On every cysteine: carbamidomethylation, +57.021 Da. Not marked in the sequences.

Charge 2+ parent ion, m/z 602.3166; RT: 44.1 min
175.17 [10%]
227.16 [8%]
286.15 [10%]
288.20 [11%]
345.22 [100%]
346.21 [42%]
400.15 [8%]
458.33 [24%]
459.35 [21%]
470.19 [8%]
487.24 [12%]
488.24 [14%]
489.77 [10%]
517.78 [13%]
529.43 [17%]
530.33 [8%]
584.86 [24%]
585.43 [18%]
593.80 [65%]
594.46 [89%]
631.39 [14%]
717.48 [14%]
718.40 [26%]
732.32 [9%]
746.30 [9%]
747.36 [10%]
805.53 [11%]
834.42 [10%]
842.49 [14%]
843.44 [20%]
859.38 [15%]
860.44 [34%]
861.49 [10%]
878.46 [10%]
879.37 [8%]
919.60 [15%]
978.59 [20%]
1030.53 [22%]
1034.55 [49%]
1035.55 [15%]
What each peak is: 175.17 [y1 +R]; 288.20 [y2 +I]; 345.22 [y3 +G]; 458.33 [y4 +I]; 529.43 [y5 +A]; 717.48 [y7 +ST]; 286.15 [b3 +AVD]; 400.15 [b4 +N]; 487.24 [b5 +S]; 746.30 [b8 +STA]; 859.38 [b9 +I]; 470.19 [b5-17]; 842.49 [b9-17]; 718.40 [a8]; 593.80 [precursor-18(2+)]; 530.33 [y5 M+1]
Top candidate: AVDNSSTAIGIR (0.99)
PTMs: none
Monoisotopic mass: 1202.6255 Da
Mass error: -5.7 ppm
Matched intensity: 41%
Bond coverage: 8 of 11
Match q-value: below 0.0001
Measured neutral mass: 1202.619 Da

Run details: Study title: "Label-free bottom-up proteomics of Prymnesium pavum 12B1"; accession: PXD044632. Biological source: Prymnesium parvum. Recorded for this sample: strain: 12B1; material: lyophilized cell pellet; extract: tryptic peptides (urea/SDS lysate). Digestion protease: trypsin. Acquisition: CID on Orbitrap Fusion. The fragment scans are low resolution (about ±0.5 m/z).